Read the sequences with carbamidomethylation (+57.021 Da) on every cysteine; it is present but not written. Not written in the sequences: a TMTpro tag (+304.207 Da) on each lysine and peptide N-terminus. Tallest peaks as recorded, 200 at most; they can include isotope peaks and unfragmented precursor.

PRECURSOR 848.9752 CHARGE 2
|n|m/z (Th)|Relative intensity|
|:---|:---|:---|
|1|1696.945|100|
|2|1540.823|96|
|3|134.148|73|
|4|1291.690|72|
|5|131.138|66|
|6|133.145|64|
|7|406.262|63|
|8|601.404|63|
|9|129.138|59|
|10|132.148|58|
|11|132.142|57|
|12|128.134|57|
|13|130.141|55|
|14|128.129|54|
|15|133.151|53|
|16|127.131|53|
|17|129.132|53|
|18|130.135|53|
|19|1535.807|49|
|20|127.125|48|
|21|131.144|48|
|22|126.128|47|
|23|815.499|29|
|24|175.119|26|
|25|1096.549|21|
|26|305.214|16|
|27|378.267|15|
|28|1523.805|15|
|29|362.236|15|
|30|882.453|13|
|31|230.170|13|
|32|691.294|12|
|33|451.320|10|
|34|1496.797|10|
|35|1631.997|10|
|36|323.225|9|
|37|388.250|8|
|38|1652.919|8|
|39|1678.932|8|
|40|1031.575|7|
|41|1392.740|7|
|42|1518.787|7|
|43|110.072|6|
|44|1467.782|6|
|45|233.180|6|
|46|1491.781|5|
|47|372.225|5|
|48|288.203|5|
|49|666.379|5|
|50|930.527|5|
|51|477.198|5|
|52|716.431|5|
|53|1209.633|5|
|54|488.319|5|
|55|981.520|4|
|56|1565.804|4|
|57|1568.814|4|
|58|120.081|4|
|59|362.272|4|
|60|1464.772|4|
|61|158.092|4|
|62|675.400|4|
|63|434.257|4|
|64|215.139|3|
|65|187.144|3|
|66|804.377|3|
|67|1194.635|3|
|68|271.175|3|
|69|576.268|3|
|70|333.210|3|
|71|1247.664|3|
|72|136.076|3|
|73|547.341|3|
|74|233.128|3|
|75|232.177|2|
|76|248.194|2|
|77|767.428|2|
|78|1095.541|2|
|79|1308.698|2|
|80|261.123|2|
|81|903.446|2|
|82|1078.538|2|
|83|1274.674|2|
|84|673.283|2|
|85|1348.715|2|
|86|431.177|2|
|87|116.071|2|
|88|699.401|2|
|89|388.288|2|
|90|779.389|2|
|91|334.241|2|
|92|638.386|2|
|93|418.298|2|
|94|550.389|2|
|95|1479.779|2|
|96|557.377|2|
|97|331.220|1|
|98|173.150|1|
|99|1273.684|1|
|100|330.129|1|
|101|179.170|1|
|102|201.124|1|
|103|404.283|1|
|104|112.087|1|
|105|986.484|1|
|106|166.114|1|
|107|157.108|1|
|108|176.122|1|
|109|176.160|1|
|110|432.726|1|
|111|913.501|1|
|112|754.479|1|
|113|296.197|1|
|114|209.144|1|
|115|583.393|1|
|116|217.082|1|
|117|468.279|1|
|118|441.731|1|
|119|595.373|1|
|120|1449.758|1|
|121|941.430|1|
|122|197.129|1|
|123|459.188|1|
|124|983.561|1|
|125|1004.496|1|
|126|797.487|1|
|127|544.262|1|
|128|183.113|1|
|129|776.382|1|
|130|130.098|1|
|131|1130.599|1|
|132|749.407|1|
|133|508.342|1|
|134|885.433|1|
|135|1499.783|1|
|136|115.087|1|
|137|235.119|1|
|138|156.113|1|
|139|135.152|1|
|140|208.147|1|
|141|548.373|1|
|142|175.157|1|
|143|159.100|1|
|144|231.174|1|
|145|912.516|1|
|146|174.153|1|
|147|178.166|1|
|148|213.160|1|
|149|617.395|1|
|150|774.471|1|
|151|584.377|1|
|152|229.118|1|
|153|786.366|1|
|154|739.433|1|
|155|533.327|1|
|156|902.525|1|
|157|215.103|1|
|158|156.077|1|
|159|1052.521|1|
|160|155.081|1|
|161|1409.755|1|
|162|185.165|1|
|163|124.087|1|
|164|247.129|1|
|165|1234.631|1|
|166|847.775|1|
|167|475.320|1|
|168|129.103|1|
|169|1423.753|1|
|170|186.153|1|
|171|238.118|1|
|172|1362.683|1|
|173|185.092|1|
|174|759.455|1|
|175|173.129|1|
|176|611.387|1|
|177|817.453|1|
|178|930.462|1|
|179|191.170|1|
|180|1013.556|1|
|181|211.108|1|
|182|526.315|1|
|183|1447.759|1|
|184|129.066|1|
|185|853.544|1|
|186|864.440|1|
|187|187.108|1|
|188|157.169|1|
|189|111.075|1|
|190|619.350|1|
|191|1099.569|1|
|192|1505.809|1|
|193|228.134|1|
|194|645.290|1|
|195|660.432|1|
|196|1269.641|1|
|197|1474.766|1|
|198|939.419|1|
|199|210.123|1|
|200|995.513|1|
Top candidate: TPYTDVDIVTIR
Match confidence: very high
Other possibilities: n/a
Formula: C70[13C]7H126N16[15N]2O24
Matched intensity: 78%
Bonds covered: 11 of 11
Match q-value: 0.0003
Source protein: Isocitrate dehydrogenase [NAD] subunit, mitochondrial (IDH3A, A0A9F3QTZ4)
Position in protein: 135-146
Protein's organism: Python bivittatus
Neutral mass: 1695.936 Da
Residues the ladder does not order: none
Peak assignments: 112.087: R-NH3 immonium | 126.128: reporter ion | 127.125: reporter ion | 127.131: reporter ion | 128.129: reporter ion | 128.134: reporter ion | 129.132: reporter ion | 129.138: reporter ion | 130.135: reporter ion | 130.141: reporter ion | 131.138: reporter ion | 131.144: reporter ion | 132.142: reporter ion | 132.148: reporter ion | 133.145: reporter ion | 133.151: reporter ion | 134.148: reporter ion | 135.152: reporter ion | 136.076: Y immonium | 157.108: y(1)-H2O | 158.092: y(1)-NH3 | 173.129: internal-VT-CO | 175.119: y(1) | 176.122: y(1) iso1 | 183.113: internal-VT-H2O | 185.165: internal-IV-CO | 187.108: internal-DV-CO | 187.144: internal-TI-CO | 197.129: internal-TI-H2O | 201.124: internal-VT | 213.160: internal-IV | 215.103: internal-DV | 215.139: internal-TI | 217.082: internal-TD | 229.118: internal-DI | 233.128: internal-PY-CO | 261.123: internal-PY | 271.175: y(2)-NH3 | 288.203: y(2) | 305.214: cleaved tag | 330.129: internal-DVD | 372.225: y(3)-NH3 | 378.267: a(1) | 406.262: b(1) | 431.177: internal-TDVD | 475.320: a(2) | 477.198: internal-PYTD | 488.319: y(4) | 576.268: internal-PYTDV | 583.393: y(5)-H2O | 584.377: y(5)-NH3 | 601.404: y(5) | 638.386: a(3) | 666.379: b(3) | 691.294: internal-PYTDVD | 699.401: y(6)-NH3 | 716.431: y(6) | 739.433: a(4) | 767.428: b(4) | 797.487: y(7)-H2O | 815.499: y(7) | 864.440: b(5)-H2O | 882.453: b(5) | 912.516: y(8)-H2O | 913.501: y(8)-NH3 | 930.527: y(8) | 981.520: b(6) | 1013.556: y(9)-H2O | 1031.575: y(9) | 1078.538: b(7)-H2O | 1096.549: b(7) | 1194.635: y(10) | 1209.633: b(8) | 1273.684: y(11)-H2O | 1274.674: y(11)-NH3 | 1291.690: y(11) | 1308.698: b(9) | 1409.755: b(10) | 1696.945: precursor

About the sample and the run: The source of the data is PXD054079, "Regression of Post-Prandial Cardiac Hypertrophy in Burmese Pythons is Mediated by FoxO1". Species: Python bivittatus. Proteins were cut into peptides with trypsin. These spectra were measured on Q Exactive HF-X. These are deconvoluted peaks, so an ion of higher charge, the precursor included, can appear at its 1+ m/z.